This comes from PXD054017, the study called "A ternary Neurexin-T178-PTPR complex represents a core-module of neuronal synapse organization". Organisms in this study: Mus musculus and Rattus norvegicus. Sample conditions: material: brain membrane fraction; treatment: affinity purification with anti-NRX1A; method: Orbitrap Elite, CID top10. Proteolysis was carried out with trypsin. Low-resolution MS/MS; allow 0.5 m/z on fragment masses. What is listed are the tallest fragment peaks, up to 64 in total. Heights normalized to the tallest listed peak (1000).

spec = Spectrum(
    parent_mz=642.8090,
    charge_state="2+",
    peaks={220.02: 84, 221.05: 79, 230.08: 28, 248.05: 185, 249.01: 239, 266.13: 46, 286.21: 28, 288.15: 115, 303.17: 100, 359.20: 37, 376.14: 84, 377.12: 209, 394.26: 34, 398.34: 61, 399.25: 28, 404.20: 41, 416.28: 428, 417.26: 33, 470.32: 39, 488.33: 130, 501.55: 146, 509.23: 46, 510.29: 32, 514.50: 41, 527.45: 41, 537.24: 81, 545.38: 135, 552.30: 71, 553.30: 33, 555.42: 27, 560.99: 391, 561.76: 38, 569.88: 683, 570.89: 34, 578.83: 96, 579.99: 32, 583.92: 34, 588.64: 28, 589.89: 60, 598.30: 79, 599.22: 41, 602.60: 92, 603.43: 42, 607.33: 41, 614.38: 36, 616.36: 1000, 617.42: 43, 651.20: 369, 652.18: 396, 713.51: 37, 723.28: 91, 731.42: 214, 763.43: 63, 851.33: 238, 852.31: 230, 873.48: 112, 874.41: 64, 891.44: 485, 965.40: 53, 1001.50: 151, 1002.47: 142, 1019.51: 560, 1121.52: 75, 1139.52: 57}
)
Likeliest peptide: QHQC(cam)DAELRK [0.99]
PTMs: carbamidomethylation on C4 | Molecular formula: C51H85N19O18S | Share of listed intensity explained: 73% | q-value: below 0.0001 | Stretches of unproven order: R9-K10
Marked peaks: 248.05 (b(2)-18); 249.01 (b(2)-17); 266.13 (b(2)); 286.21 (y(2)-17); 303.17 (y(2)); 376.14 (b(3)-18); 377.12 (b(3)-17); 394.26 (b(3)); 398.34 (y(3)-18); 416.28 (y(3)); 417.26 (y(3) M+1); 537.24 (b(4)-17); 545.38 (y(4)); 569.88 (b(9)^2+ or y(9)-18^2+); 578.83 (y(9)^2+); 598.30 (y(5)-18); 599.22 (y(5)-18 M+1); 616.36 (y(5)); 617.42 (y(5) M+1); 651.20 (b(5)-18); 652.18 (b(5)-17); 723.28 (b(6)-17); 731.42 (y(6)); 851.33 (b(7)-18); 873.48 (y(7)-18); 891.44 (y(7)); 965.40 (b(8)-17); 1001.50 (y(8)-18); 1019.51 (y(8)); 1121.52 (b(9)-17); 1139.52 (y(9)-17)